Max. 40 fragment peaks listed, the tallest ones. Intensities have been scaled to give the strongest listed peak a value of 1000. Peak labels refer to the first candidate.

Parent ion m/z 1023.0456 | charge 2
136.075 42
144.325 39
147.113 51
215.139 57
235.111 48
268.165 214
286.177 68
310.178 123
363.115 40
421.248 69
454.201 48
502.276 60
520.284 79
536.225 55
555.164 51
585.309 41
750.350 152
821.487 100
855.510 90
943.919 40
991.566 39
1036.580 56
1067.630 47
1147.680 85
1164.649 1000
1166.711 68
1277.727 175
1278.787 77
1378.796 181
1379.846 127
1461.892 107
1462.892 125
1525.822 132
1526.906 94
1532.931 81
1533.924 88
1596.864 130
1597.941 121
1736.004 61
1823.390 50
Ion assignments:
  136.075 immonium Y
  147.113 y1
  215.139 b2
  268.165 b3-H2O
  286.177 b3
  310.178 y2
  502.276 b5-H2O
  520.284 b5
  750.350 b7-H2O
  1164.649 y9
  1277.727 y10
  1378.796 y11
  1525.822 y12
  1596.864 y13
Proposed peptide: LTAYAM(+15.99)TIPFVRQQVYK [99%]
Modifications: oxidation on M6
Calculated monoisotopic mass: 2044.0816 Da
Precursor error: -2.4 ppm
Backbone bonds with an ion: 9 of 16
Precursor neutral mass: 2044.077 Da
Order taken from the database: L1-T2, P9-V15

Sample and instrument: Source organism: Homo sapiens. Peptides were generated by digestion with trypsin. For these spectra the fragmentation method was HCD.